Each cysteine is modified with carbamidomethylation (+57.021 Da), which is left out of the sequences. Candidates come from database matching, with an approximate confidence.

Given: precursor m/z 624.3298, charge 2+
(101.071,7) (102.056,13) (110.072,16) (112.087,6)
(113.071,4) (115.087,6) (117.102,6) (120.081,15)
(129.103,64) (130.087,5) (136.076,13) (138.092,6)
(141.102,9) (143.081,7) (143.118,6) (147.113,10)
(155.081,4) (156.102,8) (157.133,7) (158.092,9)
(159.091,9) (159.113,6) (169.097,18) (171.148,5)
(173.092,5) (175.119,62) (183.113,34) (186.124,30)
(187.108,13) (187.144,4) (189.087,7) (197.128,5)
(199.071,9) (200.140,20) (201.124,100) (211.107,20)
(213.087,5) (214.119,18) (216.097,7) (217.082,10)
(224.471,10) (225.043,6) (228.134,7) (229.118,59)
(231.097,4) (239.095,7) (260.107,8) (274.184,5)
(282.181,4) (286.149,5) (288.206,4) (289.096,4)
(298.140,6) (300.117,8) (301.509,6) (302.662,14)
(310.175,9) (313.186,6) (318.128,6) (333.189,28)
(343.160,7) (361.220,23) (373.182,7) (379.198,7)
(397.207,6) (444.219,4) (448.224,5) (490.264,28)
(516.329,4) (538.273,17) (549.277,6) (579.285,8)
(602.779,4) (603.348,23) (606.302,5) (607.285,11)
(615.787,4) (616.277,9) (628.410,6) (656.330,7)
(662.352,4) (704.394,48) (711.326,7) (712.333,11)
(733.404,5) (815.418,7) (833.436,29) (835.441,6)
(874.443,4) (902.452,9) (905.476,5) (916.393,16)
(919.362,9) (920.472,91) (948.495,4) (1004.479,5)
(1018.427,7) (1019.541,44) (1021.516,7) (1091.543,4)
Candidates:
1. EVVSETIESVR | 0.99
Modified residues: none
Molecular formula: C52H90N14O21
Error: +3.6 ppm
Backbone bonds with an ion: 9 of 10
Observed mass: 1246.645 Da
Order taken from the database: E1-V2
Assigned peaks: y1 at 175.119; y2 at 274.184; y3 at 361.220; y4 at 490.264; y5 at 603.348; y6 at 704.394; y7 at 833.436; y8 at 920.472; y9 at 1019.541; b2 at 229.118; y1-NH3 at 158.092; y8-H2O at 902.452; b2-H2O at 211.107; b3-H2O at 310.175; b4-H2O at 397.207; a1 at 102.056; a2 at 201.124; VS-CO internal at 159.113; VS-H2O internal at 169.097; VS internal at 187.108; SE-CO internal at 189.087; SE-H2O internal at 199.071; ET-H2O internal at 213.087; SE internal at 217.082; ET internal at 231.097; SET internal at 318.128; Imm-R-NH3 at 112.087

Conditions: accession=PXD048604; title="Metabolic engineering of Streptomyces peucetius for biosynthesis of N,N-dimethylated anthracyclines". This one is from Streptomyces peucetius subsp. caesius. The proteins underwent trypsin digestion. Fragmentation by HCD; spectra measured on Q Exactive HF.